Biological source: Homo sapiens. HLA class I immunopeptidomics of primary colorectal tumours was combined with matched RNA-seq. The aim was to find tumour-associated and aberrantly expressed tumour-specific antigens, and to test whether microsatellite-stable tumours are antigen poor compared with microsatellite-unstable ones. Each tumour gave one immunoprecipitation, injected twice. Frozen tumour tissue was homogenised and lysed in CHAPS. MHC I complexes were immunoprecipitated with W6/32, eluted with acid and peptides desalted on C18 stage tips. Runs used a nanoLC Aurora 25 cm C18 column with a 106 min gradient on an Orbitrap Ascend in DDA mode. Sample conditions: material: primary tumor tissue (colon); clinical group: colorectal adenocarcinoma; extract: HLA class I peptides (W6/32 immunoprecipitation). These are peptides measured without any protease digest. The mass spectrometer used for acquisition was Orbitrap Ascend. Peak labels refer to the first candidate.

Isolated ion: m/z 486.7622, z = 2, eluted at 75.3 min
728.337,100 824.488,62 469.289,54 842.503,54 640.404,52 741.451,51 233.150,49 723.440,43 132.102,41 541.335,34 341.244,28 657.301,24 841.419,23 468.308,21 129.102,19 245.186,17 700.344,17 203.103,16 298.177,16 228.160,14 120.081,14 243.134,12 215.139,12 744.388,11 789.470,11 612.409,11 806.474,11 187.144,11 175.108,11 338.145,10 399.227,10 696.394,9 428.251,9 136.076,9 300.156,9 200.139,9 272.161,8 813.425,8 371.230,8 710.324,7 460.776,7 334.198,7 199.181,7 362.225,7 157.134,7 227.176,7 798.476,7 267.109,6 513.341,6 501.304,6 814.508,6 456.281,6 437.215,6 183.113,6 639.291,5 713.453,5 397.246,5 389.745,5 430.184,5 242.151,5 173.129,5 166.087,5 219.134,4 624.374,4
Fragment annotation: b7 at 728.337, y1 at 132.102, b6 at 657.301, b8 at 841.419, y2 at 245.186, a7 at 700.344, b3 at 338.145, immonium Y at 136.076, a8 at 813.425, b7-H2O at 710.324, y2-H2O at 227.176, b2 at 267.109, b4 at 437.215, b6-H2O at 639.291
Putative peptide: EHAVGYALL - 98%
Modified residues: none
Chemical formula: C45H69N11O13
Monoisotopic mass: 971.5076 Da
Cleavages seen: 6 of 8
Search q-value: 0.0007
Protein match: Nucleolar protein 56 (NOP56, O00567)
Protein positions: 9-17
Measured neutral mass: 971.510 Da